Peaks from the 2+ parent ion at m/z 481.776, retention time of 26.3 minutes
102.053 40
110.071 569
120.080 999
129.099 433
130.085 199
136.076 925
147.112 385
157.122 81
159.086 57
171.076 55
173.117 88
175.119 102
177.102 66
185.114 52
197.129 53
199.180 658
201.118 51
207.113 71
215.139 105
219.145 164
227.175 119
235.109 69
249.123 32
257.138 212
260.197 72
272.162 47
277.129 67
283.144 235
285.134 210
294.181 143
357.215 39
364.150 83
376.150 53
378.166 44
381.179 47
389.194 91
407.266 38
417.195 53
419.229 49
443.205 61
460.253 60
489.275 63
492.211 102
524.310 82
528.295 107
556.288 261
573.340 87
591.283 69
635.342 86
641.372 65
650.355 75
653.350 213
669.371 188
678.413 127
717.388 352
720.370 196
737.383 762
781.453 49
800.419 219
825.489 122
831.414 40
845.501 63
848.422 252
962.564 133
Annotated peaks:
110.07,H immonium
120.08,F immonium
130.09,y1-NH3+
147.11,y1+
257.14,a2+
272.16,int(TGI)
285.13,b2+
294.18,y2+
407.27,y3+
419.23,int(FTGI)
443.21,b4+
528.30,a5+
556.29,b5+
669.37,b6+
678.41,y6+
825.49,y7+
Top candidate: HFTGILFK
Estimated probability: 99%
PTMs: none | Chemical formula: C48H71N11O10 | Monoisotopic mass: 961.5385 Da | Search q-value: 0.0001 | Observed mass: 961.537 Da

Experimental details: The digest was prepared with trypsin.